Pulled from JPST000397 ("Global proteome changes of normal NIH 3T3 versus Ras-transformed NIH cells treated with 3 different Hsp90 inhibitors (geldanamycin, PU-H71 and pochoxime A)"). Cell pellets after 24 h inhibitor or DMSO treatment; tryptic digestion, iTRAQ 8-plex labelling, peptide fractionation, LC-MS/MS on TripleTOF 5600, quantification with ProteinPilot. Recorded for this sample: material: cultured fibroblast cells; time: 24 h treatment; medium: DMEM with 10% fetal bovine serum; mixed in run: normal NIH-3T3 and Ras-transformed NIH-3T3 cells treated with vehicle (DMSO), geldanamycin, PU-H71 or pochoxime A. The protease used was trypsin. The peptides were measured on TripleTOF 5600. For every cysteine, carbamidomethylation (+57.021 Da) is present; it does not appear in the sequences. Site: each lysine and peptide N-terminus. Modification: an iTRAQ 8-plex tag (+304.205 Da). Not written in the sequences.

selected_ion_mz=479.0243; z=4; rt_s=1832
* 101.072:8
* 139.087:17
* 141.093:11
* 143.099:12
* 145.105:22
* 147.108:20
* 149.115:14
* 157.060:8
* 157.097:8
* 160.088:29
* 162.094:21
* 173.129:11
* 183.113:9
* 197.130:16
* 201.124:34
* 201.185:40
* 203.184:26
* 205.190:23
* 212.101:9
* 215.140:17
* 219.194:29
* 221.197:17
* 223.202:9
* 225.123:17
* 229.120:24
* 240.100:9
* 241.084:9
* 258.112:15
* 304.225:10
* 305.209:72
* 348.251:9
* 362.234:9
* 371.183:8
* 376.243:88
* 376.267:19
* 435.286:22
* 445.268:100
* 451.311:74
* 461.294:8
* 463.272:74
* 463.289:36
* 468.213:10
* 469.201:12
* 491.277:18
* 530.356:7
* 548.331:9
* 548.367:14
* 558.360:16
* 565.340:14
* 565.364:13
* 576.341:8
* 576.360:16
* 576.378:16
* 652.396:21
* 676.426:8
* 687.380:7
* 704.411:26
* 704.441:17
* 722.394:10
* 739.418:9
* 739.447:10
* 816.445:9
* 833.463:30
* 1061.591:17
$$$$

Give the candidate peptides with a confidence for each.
{"ASLQELDLSSNK": "high"}

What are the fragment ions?
imm. Q (101.072) | cleaved tag (305.209) | a1 (348.251) | b1 (376.243) | a2 (435.286) | b2-18 (445.268) | y1 (451.311) | b2 (463.289) | y2-17 (548.331) | a3 (548.367) | b3-18 (558.360) | y2 (565.364) | b3 (576.360) | y3 (652.396) | a4 (676.426) | b4-17 (687.380) | b4 (704.411) | y4-17 (722.394) | y4 (739.418) | b5-17 (816.445) | b5 (833.463) | b7 (1061.591)

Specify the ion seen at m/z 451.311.
The signal at m/z 451.311 corresponds to y1, namely the last residue (K), charge 1+.